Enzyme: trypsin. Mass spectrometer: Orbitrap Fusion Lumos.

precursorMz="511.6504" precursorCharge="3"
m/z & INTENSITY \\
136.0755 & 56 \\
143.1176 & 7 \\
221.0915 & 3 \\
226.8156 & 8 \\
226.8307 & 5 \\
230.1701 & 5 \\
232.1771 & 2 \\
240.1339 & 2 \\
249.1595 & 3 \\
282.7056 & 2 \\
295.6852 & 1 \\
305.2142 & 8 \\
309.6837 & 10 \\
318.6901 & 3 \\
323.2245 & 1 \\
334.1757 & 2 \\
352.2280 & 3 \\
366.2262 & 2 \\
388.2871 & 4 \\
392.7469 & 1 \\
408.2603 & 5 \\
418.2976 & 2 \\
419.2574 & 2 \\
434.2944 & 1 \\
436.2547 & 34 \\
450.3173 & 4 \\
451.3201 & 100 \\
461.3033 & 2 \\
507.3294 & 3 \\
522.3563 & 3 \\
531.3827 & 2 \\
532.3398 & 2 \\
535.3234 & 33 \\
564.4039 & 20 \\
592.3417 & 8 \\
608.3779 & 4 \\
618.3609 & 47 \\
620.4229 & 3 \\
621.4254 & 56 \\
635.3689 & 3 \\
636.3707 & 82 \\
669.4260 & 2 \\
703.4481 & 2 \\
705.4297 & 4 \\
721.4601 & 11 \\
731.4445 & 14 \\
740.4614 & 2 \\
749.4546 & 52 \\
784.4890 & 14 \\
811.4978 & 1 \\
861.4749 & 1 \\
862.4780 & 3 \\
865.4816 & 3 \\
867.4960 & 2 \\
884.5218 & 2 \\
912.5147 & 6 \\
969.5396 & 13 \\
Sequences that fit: {"(+304.21)-MVTLYGIK(+304.21)": 0.99}
PTMs: a TMTpro tag on the N-terminus and a TMTpro tag on K8; Molecular formula: C59[13C]14H123N11[15N]4O17S; Calculated mass: 1531.9293 Da; Share of listed intensity explained: 84%; Backbone bonds with an ion: 7 of 7; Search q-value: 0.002; Measured neutral mass: 1531.929 Da; Residues whose order the peaks leave open: none
Matched peaks:
m/z 451.3201: y1
m/z 564.4039: y2
m/z 282.7056: y2 2+
m/z 621.4254: y3
m/z 784.4890: y4
m/z 392.7469: y4 2+
m/z 436.2547: b1
m/z 535.3234: b2
m/z 636.3707: b3
m/z 749.4546: b4
m/z 912.5147: b5
m/z 969.5396: b6
m/z 434.2944: y1-NH3
m/z 618.3609: b3-H2O
m/z 731.4445: b4-H2O
m/z 408.2603: a1
m/z 507.3294: a2
m/z 608.3779: a3
m/z 721.4601: a4
m/z 884.5218: a5
m/z 221.0915: int YG
m/z 334.1757: int LYG
m/z 136.0755: imm. Y
m/z 305.2142: whole tag